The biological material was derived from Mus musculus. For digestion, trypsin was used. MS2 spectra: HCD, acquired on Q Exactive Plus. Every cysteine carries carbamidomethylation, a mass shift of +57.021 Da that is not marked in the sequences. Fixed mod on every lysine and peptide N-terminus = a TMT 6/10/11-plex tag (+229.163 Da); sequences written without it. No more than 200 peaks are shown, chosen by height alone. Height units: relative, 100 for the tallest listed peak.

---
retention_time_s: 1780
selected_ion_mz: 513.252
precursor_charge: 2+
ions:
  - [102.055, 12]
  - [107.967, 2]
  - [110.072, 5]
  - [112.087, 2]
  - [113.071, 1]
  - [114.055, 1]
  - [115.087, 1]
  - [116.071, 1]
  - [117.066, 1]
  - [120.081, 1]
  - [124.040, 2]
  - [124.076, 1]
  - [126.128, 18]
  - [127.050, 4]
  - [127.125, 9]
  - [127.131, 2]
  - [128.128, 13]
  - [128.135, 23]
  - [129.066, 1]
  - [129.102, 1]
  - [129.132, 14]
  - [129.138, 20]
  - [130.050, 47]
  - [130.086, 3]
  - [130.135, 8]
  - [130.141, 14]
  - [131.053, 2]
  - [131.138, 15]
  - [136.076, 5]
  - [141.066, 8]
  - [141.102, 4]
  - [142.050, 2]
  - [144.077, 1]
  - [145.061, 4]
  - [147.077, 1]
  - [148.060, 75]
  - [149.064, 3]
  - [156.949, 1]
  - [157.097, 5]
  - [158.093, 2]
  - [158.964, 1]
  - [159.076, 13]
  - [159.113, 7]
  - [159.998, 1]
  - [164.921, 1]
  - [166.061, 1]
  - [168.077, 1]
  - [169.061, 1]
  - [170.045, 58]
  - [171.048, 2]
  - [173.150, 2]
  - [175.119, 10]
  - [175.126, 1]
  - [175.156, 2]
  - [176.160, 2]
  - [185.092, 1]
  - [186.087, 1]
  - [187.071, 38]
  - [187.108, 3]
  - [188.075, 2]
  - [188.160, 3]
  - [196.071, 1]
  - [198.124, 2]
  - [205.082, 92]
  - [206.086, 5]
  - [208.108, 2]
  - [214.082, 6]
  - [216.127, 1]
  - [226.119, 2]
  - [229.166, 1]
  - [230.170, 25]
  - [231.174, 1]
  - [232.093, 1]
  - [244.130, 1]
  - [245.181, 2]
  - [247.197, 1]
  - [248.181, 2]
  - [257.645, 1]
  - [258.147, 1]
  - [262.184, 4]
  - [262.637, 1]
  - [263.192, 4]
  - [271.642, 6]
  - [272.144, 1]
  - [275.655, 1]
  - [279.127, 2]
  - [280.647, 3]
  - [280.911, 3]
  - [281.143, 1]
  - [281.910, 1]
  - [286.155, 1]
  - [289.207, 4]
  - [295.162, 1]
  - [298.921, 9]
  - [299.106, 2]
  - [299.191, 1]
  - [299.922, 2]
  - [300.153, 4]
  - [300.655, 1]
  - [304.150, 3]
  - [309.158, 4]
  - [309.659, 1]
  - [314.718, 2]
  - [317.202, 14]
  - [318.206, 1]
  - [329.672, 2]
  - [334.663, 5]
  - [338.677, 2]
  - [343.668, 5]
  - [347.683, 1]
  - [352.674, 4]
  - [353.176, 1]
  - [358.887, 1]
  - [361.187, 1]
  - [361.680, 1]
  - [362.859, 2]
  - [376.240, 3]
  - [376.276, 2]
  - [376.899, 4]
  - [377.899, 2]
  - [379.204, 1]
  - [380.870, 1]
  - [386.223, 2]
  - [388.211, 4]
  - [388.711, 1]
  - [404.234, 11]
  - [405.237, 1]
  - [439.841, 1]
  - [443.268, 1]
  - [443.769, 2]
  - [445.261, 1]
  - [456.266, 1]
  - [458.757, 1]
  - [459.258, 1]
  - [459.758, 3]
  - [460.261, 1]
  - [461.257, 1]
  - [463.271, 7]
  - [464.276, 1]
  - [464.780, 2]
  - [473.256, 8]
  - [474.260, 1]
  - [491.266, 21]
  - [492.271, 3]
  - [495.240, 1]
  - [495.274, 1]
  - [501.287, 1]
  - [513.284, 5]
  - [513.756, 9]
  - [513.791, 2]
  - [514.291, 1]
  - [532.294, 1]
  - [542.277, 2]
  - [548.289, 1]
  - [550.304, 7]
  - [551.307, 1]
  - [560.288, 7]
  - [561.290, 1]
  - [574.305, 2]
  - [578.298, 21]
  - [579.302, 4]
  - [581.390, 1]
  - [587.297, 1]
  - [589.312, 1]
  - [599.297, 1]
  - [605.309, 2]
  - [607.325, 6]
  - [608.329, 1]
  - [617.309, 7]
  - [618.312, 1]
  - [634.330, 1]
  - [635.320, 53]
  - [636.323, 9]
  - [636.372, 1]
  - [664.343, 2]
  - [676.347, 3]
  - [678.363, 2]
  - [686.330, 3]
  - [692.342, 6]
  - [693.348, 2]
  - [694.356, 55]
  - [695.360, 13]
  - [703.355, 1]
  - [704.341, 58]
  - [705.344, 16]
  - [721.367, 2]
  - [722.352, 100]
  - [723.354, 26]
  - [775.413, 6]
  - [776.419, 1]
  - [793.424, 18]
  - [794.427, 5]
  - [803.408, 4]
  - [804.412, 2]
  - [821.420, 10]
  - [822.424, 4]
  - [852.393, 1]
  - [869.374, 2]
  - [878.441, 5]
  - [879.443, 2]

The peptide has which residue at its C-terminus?
Glutamate (E)

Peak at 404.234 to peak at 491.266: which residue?
The peaks are 87.032 apart, matching serine (S) with residue mass 87.032.

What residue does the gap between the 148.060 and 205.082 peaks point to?
The two peaks differ by 57.022; this matches glycine (G), residue mass 57.021.

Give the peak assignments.
immonium E (102.06), int(SG-CO) (117.07), tag reporter (126.13), int(SG-H2O) (127.05), tag reporter (127.13), tag reporter (127.13), tag reporter (128.13), tag reporter (128.14), int(VG-CO) (129.10), tag reporter (129.13), tag reporter (129.14), y1-H2O (130.05), tag reporter (130.14), tag reporter (130.14), tag reporter (131.14), int(SG) (145.06), y1 (148.06), y1+i (149.06), int(VG) (157.10), int(SV-CO) (159.11), y2-H2O (187.07), int(SV) (187.11), y2-H2O+i (188.08), y2 (205.08), y2+i (206.09), int(SSG-H2O) (214.08), int(GSV-H2O) (226.12), whole tag (230.17), whole tag+i (231.17), int(SSG) (232.09), int(GSV) (244.13), a1 (289.21), y3 (304.15), b1 (317.20), b1+i (318.21), a2 (376.24), b2-H2O (386.22), b2 (404.23), b2+i (405.24), a3 (463.27), a3+i (464.28), b3-H2O (473.26), b3-H2O+i (474.26), b3 (491.27), b3+i (492.27), a4 (550.30), a4+i (551.31), b4-H2O (560.29), b4-H2O+i (561.29), b4 (578.30), b4+i (579.30), a5 (607.33), a5+i (608.33), b5-H2O (617.31), b5-H2O+i (618.31), b5 (635.32), b5+i (636.32), a6 (694.36), a6+i (695.36), b6-H2O (704.34), b6-H2O+i (705.34), b6 (722.35), b6+i (723.35), a7 (793.42), a7+i (794.43), b7-H2O (803.41), b7-H2O+i (804.41), b7 (821.42), b7+i (822.42), b8 (878.44), b8+i (879.44)

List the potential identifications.
SSSSGSVGE
Confidence in the match: 99%